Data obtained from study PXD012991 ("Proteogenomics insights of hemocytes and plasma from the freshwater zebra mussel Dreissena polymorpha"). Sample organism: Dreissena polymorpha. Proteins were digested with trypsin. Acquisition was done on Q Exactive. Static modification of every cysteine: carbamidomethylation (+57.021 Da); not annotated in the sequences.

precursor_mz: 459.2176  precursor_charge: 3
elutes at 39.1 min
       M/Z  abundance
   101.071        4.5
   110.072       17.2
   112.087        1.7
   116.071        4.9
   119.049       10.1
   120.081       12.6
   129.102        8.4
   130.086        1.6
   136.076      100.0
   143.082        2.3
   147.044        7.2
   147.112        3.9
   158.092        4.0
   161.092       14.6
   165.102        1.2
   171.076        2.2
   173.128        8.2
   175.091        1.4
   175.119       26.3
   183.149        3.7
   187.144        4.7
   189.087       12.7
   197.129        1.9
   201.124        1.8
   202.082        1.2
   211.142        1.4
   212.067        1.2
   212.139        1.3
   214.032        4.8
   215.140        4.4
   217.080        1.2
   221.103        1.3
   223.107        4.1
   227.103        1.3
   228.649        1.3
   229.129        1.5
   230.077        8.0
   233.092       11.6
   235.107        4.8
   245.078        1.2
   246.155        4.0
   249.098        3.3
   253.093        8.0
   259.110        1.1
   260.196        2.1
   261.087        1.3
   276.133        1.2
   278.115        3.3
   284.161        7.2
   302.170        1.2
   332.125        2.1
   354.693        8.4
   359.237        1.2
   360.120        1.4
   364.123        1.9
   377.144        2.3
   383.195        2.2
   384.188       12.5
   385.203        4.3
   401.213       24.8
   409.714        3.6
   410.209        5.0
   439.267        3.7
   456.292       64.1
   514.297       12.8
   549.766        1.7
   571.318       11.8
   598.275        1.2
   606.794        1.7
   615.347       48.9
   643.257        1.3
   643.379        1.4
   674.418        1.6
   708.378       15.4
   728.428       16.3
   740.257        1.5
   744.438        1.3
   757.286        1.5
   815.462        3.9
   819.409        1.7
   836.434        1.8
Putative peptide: YNDFQHDPLAR 99%
Mods: none
Elemental formula: C61H86N18O19
Theoretical neutral mass: 1374.6317 Da
Matched intensity: 54%
Cleavages seen: 9 of 10
Taxon: Dreissena polymorpha
Precursor neutral mass: 1374.631 Da
Residues the ladder does not order: D3-F4
Peak identities: 101.07 -> Q immonium; 110.07 -> H immonium; 112.09 -> R-17 immonium; 120.08 -> F immonium; 136.08 -> Y immonium; 158.09 -> y1-17; 175.12 -> y1; 183.15 -> int PL-28; 202.08 -> int ND-28; 211.14 -> int PL; 228.65 -> y4^2+; 229.13 -> y2-17; 230.08 -> int ND; 246.16 -> y2; 253.09 -> int HD; 261.09 -> b2-17; 276.13 -> int FQ; 278.12 -> b2; 354.69 -> y6^2+; 359.24 -> y3; 377.14 -> int NDF; 409.71 -> y7-18^2+; 410.21 -> y7-17^2+; 439.27 -> y4-17; 456.29 -> y4; 549.77 -> y9^2+; 571.32 -> y5; 598.28 -> y10-17^2+; 606.79 -> y10^2+; 708.38 -> y6; 819.41 -> y7-17; 836.43 -> y7